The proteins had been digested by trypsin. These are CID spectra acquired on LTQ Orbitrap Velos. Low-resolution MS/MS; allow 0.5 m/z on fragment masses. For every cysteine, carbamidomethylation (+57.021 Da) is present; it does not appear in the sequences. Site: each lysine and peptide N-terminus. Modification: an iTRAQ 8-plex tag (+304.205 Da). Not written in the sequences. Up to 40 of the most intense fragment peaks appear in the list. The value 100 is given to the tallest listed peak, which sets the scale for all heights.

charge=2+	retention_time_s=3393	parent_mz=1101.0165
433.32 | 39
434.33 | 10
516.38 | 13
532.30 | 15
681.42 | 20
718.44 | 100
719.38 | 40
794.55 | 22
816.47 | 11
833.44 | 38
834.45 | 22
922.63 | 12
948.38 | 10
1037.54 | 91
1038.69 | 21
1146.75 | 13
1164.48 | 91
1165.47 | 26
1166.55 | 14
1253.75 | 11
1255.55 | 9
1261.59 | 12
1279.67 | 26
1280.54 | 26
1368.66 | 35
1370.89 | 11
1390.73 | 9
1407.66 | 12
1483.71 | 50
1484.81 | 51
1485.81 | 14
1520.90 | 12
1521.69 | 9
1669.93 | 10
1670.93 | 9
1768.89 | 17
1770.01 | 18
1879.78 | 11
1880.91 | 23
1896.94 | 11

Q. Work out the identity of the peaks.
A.
532.30: y6
718.44: y8 +GE
833.44: y9 +D
948.38: y10 +D
1164.48: y12 +SE
1279.67: y13 +D
1407.66: y14 +Q
1768.89: y17 +TFL
433.32: b1 +Q
681.42: b3 +TF
794.55: b4 +L
922.63: b5 +Q
1037.54: b6 +D
1253.75: b8 +SE
1368.66: b9 +D
1483.71: b10 +D
1669.93: b12 +GE
816.47: y9-NH3
1261.59: y13-H2O
516.38: b2-H2O
434.33: b1 iso1
719.38: y8 iso1
1038.69: b6 iso1
1165.47: y12 iso1
1280.54: y13 iso1
1484.81: b10 iso1
1670.93: b12 iso1
1770.01: y17 iso1

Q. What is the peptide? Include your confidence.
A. QTFLQDSEDDGETAAGGR
Confidence in the match: firm

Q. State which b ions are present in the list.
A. b1, b3, b4, b5, b6, b8, b9, b10 and b12.